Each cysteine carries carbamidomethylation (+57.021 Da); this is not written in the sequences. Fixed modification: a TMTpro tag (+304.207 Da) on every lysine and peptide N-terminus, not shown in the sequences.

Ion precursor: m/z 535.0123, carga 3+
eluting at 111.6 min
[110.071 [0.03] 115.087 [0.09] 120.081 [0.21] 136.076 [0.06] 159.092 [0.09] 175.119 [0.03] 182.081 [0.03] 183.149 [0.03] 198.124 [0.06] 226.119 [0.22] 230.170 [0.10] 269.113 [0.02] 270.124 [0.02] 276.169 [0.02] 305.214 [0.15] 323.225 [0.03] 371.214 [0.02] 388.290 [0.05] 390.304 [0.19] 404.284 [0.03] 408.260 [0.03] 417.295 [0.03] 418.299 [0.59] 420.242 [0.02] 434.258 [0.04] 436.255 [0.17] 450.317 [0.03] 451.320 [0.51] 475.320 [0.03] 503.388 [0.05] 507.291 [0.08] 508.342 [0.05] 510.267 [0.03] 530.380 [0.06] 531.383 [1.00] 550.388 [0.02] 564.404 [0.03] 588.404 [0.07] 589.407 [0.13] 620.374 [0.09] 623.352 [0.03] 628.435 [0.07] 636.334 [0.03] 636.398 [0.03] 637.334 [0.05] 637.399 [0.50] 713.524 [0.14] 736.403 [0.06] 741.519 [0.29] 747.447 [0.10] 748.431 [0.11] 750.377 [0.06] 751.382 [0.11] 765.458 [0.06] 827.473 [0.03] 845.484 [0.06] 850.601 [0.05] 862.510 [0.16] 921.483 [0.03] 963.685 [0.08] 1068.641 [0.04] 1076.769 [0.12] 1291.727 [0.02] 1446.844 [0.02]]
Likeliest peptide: IIPLPQWK
P(correct): 99%
Other candidates: n/a
Modifications: only the fixed ones
Share of listed intensity explained: 68%
Bonds covered: 7 of 7
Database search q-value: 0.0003
Protein match: SAGA-associated factor 29 (Sgf29, Q9DA08)
Position in protein: 210-217
Organism: Mus musculus
Precursor neutral mass: 1602.015 Da
Stretches of unproven order: none
Ion assignments:
- imm W, 159.092
- PQ-CO internal, 198.124
- PQ internal, 226.119
- tag ion, 305.214
- a1, 390.304
- b1, 418.299
- PLPQ internal, 436.255
- y1, 451.320
- a2, 503.388
- b2, 531.383
- y2-NH3, 620.374
- b3, 628.435
- y2, 637.399
- a4, 713.524
- b4, 741.519
- y3-H2O, 747.447
- y3-NH3, 748.431
- y3, 765.458
- y4-NH3, 845.484
- y4, 862.510

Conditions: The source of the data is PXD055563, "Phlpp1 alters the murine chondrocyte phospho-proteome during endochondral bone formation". The biological material was derived from Mus musculus. Conditions of this sample: material: chondrocytes; extract: total protein (unenriched); fraction: 06. The digest was prepared with trypsin. For these measurements the instrument was Orbitrap Fusion Lumos.